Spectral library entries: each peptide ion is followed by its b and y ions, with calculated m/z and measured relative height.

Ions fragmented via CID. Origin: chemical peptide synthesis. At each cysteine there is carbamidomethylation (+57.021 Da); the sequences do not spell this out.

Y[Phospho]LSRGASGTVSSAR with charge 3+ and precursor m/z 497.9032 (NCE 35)
175.119	2	y1
246.156	3	y2
260.148	5	y5^2+
310.672	2	y6^2+
329.141	6	b5^2+
333.188	19	y3
339.182	3	y7^2+
357.121	3	b2
364.660	9	b6^2+
382.698	4	y8^2+
408.176	3	b7^2+
418.217	2	y9^2+
420.220	100	y4
436.687	5	b8^2+
444.153	3	b3
446.728	2	y10^2+
487.211	20	b9^2+
519.289	30	y5
536.745	53	b10^2+
568.294	3	y12^2+
580.261	18	b11^2+
600.254	1	b4
620.336	3	y6
623.777	2	b12^2+
657.276	2	b5
659.295	4	b13^2+
677.358	2	y7
728.313	10	b6
764.390	2	y8
815.345	4	b7
872.366	2	b8
973.414	4	b9

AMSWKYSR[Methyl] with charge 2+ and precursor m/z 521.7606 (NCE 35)
189.135	23	y1
203.085	14	b2
276.167	11	y2
284.166	3	y4^2+
290.117	11	b3
302.649	3	b5^2+
377.206	17	y5^2+
384.181	10	b6^2+
420.722	100	y6^2+
427.697	2	b7^2+
439.230	62	y3
476.196	9	b4
486.242	36	y7^2+
567.325	93	y4
753.404	28	y5
767.354	5	b6
840.436	62	y6
854.387	12	b7

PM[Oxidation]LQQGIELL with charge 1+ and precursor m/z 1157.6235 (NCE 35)
358.180	3	b3
486.238	31	b4
487.313	2	y4
544.334	2	y5
614.297	19	b5
671.318	6	b6
672.393	14	y6
784.402	32	b7
800.451	11	y7
913.535	70	y8
1026.529	100	b9

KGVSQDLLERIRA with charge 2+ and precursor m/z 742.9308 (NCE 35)
246.156	3	y2
285.192	3	b3
359.240	6	y3
372.224	2	b4
435.780	10	y7^2+
493.293	3	y8^2+
500.283	4	b5
515.341	20	y4
557.322	4	y9^2+
563.814	5	b10^2+
600.838	5	y10^2+
615.310	72	b6
620.356	5	b11^2+
644.384	4	y5
650.373	8	y11^2+
678.883	34	y12^2+
698.407	100	b12^2+
728.394	7	b7
757.468	2	y6
841.478	5	b8
870.552	73	y7
970.520	22	b9
985.579	5	y8
1113.637	1	y9
1126.621	5	b10
1200.670	1	y10
1239.706	5	b11

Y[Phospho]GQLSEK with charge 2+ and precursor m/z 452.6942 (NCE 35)
147.113	15	y1
276.155	18	y2
301.058	28	b2
302.669	4	y5^2+
331.179	3	y6^2+
363.187	100	y3
429.117	55	b3
476.271	72	y4
542.201	51	b4
604.330	23	y5
629.233	17	b5
661.352	10	y6
758.276	18	b6

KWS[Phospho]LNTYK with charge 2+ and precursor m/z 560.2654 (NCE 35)
298.136	54	b4^2+
310.176	27	y2
315.182	75	b2
355.157	2	b5^2+
403.178	1	y6^2+
405.681	3	b6^2+
411.224	26	y3
482.180	8	b3
487.213	2	b7^2+
496.218	19	y7^2+
525.267	45	y4
595.264	3	b4
638.351	100	y5
709.307	12	b5
805.349	68	y6
810.355	12	b6
973.418	24	b7
991.428	56	y7

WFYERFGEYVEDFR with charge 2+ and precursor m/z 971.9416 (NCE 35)
322.187	48	y2
437.214	4	y3
497.218	1	b3
566.257	1	y4
659.315	12	y10^2+
665.325	1	y5
782.362	5	b5
805.368	2	y12^2+
811.352	1	b12^2+
828.389	14	y6
878.902	1	y13^2+
929.430	3	b6
957.431	2	y7
986.452	1	b7
1014.453	6	y8
1115.495	15	b8
1161.521	9	y9
1278.558	2	b9
1377.626	4	b10
1506.669	10	b11
1621.696	100	b12
1768.764	3	b13

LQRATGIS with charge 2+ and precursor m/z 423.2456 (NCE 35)
219.134	3	y2
242.150	9	b2
276.155	3	y3
285.672	2	b5^2+
314.182	5	b6^2+
370.724	100	b7^2+
377.203	4	y4
398.251	6	b3
448.240	1	y5
469.288	5	b4
570.336	10	b5
604.341	17	y6
627.357	21	b6
732.400	2	y7
740.441	39	b7

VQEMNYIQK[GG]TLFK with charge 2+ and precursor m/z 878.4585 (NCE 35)
294.181	16	y2
357.177	31	b3
407.265	24	y3
488.217	8	b4
508.313	48	y4
577.832	3	y8^2+
602.260	12	b5
624.806	1	b9^2+
634.854	10	y9^2+
700.374	8	y10^2+
731.872	16	b11^2+
750.451	65	y5
765.324	100	b6
805.406	10	b12^2+
828.924	15	y12^2+
991.594	96	y7
1006.466	11	b8
1154.657	62	y8
1248.604	26	b9
1268.700	67	y9
1349.652	18	b10
1399.740	43	y10
1462.736	22	b11
1528.783	50	y11
1609.804	17	b12

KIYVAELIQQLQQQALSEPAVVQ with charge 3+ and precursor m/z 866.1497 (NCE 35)
246.145	1	y2
513.303	12	y5
642.346	4	y6
650.387	1	b11^2+
704.398	3	b6
714.417	1	b12^2+
729.378	5	y7
778.446	3	b13^2+
817.482	9	b7
842.462	7	y8
877.994	4	b15^2+
913.499	1	y9
930.566	9	b8
934.536	15	b16^2+
978.052	8	b17^2+
1041.557	1	y10
1042.573	28	b18^2+
1058.625	4	b9
1126.618	15	b20^2+
1169.616	4	y11
1176.152	100	b21^2+
1225.686	47	b22^2+
1297.675	1	y12

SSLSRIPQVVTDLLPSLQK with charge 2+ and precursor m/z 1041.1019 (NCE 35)
388.255	1	y3
475.287	2	y4
484.780	1	b9^2+
531.289	8	b5
534.314	2	b10^2+
557.329	2	y10^2+
572.340	39	y5
642.351	2	b12^2+
644.373	9	b6
685.424	8	y6
698.893	4	b13^2+
741.425	1	b7
755.435	4	b14^2+
775.961	1	y14^2+
798.508	20	y7
847.478	2	b16^2+
854.012	4	y15^2+
869.484	7	b8
897.528	5	y16^2+
904.020	3	b17^2+
913.535	6	y8
954.070	6	y17^2+
968.049	5	b18^2+
968.552	15	b9
997.586	9	y18^2+
1014.583	10	y9
1067.621	13	b10
1113.651	7	y10
1168.668	5	b11
1212.720	4	y11
1283.695	37	b12
1340.778	1	y12
1396.779	16	b13
1437.831	13	y13
1509.864	100	b14
1550.915	2	y14
1606.916	1	b15
1693.948	4	b16
1807.032	7	b17
1907.132	2	y17
1935.091	2	b18

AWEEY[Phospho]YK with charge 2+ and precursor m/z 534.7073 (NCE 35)
258.124	71	b2
310.176	3	y2
387.166	11	b3
406.149	1	y5^2+
499.189	20	y6^2+
516.209	10	b4
553.206	14	y3
682.248	41	y4
759.239	3	b5
811.291	100	y5
922.302	3	b6